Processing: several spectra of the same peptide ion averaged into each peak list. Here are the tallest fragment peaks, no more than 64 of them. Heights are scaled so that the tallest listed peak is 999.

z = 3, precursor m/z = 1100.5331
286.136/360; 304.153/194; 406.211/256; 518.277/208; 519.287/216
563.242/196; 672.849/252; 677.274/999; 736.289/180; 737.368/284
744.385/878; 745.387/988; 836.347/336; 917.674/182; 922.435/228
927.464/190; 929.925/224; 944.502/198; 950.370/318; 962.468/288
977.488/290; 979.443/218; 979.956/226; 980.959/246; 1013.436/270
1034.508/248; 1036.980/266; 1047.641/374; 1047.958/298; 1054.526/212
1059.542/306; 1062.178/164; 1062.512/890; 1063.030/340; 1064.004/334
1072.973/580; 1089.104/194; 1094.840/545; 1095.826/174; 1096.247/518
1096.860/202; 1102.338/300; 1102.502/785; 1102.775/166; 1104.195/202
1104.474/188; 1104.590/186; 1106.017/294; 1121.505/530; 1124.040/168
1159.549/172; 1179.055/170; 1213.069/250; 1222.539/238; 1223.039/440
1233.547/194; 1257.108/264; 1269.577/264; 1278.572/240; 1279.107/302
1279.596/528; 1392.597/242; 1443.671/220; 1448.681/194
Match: DGIEFDGTDLIGNTQHLMNAVNSLPELTER (probable)
Modifications: none
Molecular formula: C140H223N39O51S
Intensity explained: 38%
Cleavages seen: 14 of 29
Order taken from the database: G2-I3, E4-D6, G7-D9, N13-T14, Q15-L17, N19-V21, S23-L24, P25-E26, L27-T28, E29-R30
Ions assigned: 286.136 b3, 304.153 y2, 518.277 y4, 677.274 b6, 737.368 y13 2+, 744.385 y6, 927.464 y8-NH3, 944.502 y8, 950.370 b9, 979.443 b18 2+, 979.956 b18 2+ isotope, 1062.178 y29 3+, 1062.512 y19 2+, 1063.030 y19 2+ isotope, 1094.840 precursor-NH3 3+, 1121.505 b21 2+, 1213.069 b23-H2O 2+, 1233.547 b12, 1269.577 b24-H2O 2+, 1278.572 b24 2+, 1448.681 b14

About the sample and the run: This one is from Zea mays. The experiment used CID for fragmentation.